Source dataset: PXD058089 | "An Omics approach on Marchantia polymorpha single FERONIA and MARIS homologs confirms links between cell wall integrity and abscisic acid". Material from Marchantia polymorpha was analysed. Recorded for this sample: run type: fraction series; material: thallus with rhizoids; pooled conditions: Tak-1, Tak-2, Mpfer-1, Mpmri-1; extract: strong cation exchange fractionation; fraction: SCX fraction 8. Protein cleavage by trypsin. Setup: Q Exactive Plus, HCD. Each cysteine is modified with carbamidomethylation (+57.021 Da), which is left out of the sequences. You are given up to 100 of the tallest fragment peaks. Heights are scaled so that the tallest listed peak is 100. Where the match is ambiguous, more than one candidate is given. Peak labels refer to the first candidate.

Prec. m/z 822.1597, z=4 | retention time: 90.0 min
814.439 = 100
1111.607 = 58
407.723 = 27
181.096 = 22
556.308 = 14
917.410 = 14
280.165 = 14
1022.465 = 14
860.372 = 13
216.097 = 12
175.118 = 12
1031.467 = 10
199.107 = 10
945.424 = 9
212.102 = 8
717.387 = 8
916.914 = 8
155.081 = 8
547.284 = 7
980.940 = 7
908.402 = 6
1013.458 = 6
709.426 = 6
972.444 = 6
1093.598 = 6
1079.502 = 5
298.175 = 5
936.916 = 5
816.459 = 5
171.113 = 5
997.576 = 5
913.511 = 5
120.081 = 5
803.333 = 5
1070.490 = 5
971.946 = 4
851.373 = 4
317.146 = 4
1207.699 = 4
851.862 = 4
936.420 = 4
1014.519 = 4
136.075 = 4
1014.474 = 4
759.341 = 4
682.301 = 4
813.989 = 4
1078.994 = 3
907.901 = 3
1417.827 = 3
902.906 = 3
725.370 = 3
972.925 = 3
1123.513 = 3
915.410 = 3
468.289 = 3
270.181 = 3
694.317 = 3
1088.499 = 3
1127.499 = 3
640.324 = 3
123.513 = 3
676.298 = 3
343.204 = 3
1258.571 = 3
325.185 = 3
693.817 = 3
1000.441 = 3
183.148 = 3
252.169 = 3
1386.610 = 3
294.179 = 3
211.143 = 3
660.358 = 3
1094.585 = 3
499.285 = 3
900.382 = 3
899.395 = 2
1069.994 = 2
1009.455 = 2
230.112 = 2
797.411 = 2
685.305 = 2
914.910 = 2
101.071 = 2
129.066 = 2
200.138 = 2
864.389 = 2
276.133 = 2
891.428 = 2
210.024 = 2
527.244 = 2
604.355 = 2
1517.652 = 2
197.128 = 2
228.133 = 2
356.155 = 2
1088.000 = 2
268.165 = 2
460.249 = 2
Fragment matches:
- y1 +R, 175.118
- y4 +AVD, 460.249
- y5 +S, 547.284
- y6 +L, 660.358
- y7 +G, 717.387
- y8 +P, 814.439
- y8 2+, 407.723
- y9 +V, 913.511
- y11 +PT, 1111.607
- y11 2+, 556.308
- y20 2+, 1014.519
- b2 +TN, 216.097
- b3 +T, 317.146
- b9, 917.410
- b12 +PPF, 1258.571
- b13 2+ +Q, 693.817
- b14 2+ +M, 759.341
- b16 2+ +SD, 860.372
- b17 2+ +L, 916.914
- b18 2+ +G, 945.424
- b19 2+ +A, 980.940
- b20 2+ +T, 1031.467
- b21 2+ +L, 1088.000
- y8-NH3, 797.411
- y11-H2O, 1093.598
- y11-NH3, 1094.585
- b4-H2O, 356.155
- b9-H2O, 899.395
- b9-NH3, 900.382
- b13-NH3 2+, 685.305
- b16-H2O 2+, 851.373
- b16-NH3 2+, 851.862
- b17-H2O 2+, 907.901
- b17-NH3 2+, 908.402
- b18-H2O 2+, 936.420
- b18-NH3 2+, 936.916
- b19-H2O 2+, 971.946
- b20-H2O 2+, 1022.465
- b21-H2O 2+, 1078.994
- b21-NH3 2+, 1079.502
- int. GA, 129.066
- int. PG, 155.081
- int. LG, 171.113
- int. PT-H2O, 181.096
- int. LP-CO, 183.148
- int. VP, 197.128
- int. PT, 199.107
- int. LP, 211.143
- int. GAT-H2O, 212.102
- int. GAT, 230.112
- int. PGL, 268.165
- int. FQ, 276.133
- int. PTV-H2O, 280.165
- int. PTV, 298.175
- imm. Q, 101.071
- imm. F, 120.081
- b13 2+ 13C, 694.317
- b19-H2O 2+ 13C, 972.444
- b21 2+ 13C, 1088.499
Rank 1: TNTGGSENRPPFQMSDLGATLPTVPGLSAVDR (0.99)
Modified residues: none
Calculated monoisotopic mass: 3284.6096 Da
Error: +0.0 ppm
Bonds covered: 19 of 31